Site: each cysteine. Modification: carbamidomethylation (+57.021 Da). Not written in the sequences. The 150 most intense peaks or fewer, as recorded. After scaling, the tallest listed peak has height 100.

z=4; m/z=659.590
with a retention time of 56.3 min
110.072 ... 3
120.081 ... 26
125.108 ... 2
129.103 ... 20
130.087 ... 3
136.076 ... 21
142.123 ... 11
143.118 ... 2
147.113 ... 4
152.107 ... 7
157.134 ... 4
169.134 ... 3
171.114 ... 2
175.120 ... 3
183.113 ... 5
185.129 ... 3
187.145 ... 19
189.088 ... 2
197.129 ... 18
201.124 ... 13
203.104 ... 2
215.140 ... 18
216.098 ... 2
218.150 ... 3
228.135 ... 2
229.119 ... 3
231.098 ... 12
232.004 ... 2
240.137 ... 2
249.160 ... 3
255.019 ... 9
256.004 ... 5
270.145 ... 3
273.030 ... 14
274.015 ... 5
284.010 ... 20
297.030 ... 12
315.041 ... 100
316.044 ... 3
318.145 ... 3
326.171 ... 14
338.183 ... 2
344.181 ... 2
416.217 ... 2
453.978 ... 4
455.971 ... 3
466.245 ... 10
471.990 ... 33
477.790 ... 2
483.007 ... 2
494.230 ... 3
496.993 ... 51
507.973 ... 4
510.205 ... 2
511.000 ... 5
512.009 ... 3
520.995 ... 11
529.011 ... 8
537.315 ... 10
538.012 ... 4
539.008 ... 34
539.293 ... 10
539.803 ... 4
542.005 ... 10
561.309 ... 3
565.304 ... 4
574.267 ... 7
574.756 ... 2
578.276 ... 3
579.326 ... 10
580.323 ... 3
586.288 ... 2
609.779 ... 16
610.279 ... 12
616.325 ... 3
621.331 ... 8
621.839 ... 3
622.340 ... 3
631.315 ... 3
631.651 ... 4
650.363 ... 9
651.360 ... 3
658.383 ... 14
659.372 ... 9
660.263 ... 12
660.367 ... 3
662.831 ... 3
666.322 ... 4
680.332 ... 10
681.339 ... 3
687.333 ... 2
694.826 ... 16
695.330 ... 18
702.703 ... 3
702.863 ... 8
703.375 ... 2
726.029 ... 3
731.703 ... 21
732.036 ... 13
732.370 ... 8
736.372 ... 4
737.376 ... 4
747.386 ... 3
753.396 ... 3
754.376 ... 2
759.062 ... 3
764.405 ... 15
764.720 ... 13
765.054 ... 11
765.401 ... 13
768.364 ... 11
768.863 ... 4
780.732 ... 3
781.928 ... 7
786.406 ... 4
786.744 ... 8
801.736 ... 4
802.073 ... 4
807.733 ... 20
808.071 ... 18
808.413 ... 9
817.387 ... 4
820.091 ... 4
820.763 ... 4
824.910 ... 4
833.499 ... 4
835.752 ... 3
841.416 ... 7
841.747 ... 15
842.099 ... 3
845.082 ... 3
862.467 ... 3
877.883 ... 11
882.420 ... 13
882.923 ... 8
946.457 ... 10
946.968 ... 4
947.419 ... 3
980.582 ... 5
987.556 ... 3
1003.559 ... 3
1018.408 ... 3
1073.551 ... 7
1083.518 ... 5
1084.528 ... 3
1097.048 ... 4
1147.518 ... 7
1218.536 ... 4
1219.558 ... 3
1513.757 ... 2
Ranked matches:
* LTEVSTLKDLFGLASNEHDLSM[Oxidation]AK: 99%
Modified residues: oxidation on M22
Monoisotopic mass: 2634.3211 Da
Bonds covered: 18 of 23
From protein: DCC-interacting protein 13-beta (APPL2, Q8NEU8)
Fragment matches:
m/z 120.081: imm(F)
m/z 731.703: y20+++
m/z 129.103: y1-H2O
m/z 807.733: y22+++
m/z 187.145: a2
m/z 695.330: y13++ M+1
m/z 215.140: b2
m/z 808.071: y22+++ M+1
m/z 197.129: b2-H2O
m/z 694.826: y13++
m/z 609.779: y11++
m/z 841.747: y23+++ M+1
m/z 326.171: b3-H2O
m/z 764.720: y21+++
m/z 882.420: y16++
m/z 201.124: y2-NH3
m/z 732.036: y20+++ M+1
m/z 610.279: y11++ M+1
m/z 765.054: y21+++ M+1
m/z 768.364: y14++
m/z 946.457: y17++
m/z 680.332: y6
m/z 732.370: y20+++ M+2
m/z 882.923: y16++ M+1
m/z 841.416: y23+++
m/z 1147.518: y10
m/z 574.267: y10++
m/z 1218.536: y11
m/z 565.304: y5
m/z 768.863: y14++ M+1
m/z 631.651: y17+++ M+1
m/z 147.113: y1
m/z 666.322: y12++
m/z 1097.048: y20++
m/z 817.387: y7
m/z 824.910: y15++
m/z 631.315: y17+++
m/z 110.072: imm(H)
m/z 753.396: y7-CH4SO
m/z 987.556: b9
m/z 681.339: y6 M+1
m/z 218.150: y2
m/z 662.831: y13-CH4SO++
m/z 130.087: y1-NH3
m/z 702.703: y19+++
m/z 344.181: b3

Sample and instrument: Species sampled: Homo sapiens. Fragmentation | HCD.